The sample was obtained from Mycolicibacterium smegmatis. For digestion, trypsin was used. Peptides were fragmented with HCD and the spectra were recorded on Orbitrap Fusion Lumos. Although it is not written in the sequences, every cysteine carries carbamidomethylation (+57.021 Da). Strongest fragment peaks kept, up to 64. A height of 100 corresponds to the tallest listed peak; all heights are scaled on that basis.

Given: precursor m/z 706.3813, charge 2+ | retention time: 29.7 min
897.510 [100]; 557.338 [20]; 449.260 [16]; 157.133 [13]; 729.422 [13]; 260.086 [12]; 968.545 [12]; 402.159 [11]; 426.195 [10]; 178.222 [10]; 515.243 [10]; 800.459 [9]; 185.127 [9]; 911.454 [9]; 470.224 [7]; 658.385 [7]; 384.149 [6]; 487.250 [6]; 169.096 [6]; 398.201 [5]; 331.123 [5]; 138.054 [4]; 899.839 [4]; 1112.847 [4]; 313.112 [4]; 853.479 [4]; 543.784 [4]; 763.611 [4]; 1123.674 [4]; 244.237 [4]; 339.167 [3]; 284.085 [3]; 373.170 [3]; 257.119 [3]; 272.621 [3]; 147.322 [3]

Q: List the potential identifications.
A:
1. ALSGDAPAATPLTAR - near certain, 99%

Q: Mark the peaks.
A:
* 157.133 = a_2
* 169.096 = AP internal
* 185.127 = b_2
* 260.086 = SGD internal
* 331.123 = SGDA internal
* 373.170 = LSGD internal
* 426.195 = b_5-H2O
* 449.260 = y_9^2
* 487.250 = a_6
* 515.243 = b_6
* 557.338 = y_5
* 658.385 = y_6
* 729.422 = y_7
* 800.459 = y_8
* 897.510 = y_9
* 968.545 = y_10

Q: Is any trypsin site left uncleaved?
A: Count: 0.

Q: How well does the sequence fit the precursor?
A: Taking 706.3806 as the calculated m/z, the error equals +1.0 ppm.

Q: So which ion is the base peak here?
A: That's y_9 at m/z 897.510, in other words the last 9 residues (PAATPLTAR), charge 1+.

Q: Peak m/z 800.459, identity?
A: m/z 800.459 is assigned as y_8, that is, the last 8 residues (AATPLTAR), charge 1+.